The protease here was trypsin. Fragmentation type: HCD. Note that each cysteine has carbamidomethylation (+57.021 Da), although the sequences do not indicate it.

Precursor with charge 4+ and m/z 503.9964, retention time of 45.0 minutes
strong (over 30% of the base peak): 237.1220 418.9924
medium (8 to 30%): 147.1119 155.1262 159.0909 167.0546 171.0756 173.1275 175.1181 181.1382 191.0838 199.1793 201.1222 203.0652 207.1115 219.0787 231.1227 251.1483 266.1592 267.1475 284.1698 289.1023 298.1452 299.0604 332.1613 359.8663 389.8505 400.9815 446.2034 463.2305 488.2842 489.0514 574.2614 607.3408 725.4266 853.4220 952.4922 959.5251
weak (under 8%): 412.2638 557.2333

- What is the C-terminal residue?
  The residue is lysine (K).

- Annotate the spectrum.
  147.1119 -> y1; 191.0838 -> a2; 219.0787 -> b2; 266.1592 -> y2-H2O; 284.1698 -> y2; 332.1613 -> b3; 412.2638 -> y3; 446.2034 -> b4; 557.2333 -> b5-NH3; 574.2614 -> b5; 725.4266 -> y6; 959.5251 -> y8

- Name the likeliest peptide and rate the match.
  M[Oxidation]ALNQFSDMSFAEIKHK
P(correct): 99%

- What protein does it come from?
  Pro-cathepsin H (CTSH, P09668), residues 77 to 93.

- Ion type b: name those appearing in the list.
  b2, b3, b4 and b5.